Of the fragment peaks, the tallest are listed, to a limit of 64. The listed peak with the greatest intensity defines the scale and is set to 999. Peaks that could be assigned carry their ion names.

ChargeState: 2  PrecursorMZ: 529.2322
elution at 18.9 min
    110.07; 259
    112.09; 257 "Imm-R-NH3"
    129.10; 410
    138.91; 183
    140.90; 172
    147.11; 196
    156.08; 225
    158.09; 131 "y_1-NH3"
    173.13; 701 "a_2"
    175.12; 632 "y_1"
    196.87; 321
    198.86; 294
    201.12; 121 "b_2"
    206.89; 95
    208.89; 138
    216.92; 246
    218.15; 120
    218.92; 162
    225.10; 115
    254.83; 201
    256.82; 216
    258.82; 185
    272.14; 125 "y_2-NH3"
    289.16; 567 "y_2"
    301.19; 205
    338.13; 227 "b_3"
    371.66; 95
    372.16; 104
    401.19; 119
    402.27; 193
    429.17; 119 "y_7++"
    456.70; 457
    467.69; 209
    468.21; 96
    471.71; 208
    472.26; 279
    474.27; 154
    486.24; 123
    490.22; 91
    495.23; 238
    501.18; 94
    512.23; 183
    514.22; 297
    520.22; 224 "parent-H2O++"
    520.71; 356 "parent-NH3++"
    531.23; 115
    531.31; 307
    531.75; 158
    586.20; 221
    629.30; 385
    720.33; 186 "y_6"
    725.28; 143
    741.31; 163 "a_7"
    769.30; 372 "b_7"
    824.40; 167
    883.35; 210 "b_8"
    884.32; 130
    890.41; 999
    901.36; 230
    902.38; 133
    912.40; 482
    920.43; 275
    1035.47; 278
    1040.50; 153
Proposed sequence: SLDNSTENR, carrying a sodium ion in place of a proton (+21.982 Da) at an undetermined site
Posterior probability: 0.90
Next best: n/a
Taxon: Candida albicans
Neutral mass: 1056.450 Da

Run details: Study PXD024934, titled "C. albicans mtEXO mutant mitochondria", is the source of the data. The sample was taken from Candida albicans. The sample: material: isolated mitochondria; extract: FASP trypsin digest. Digestion protease: trypsin. Fragment spectra were generated by HCD and measured on LTQ Orbitrap Elite.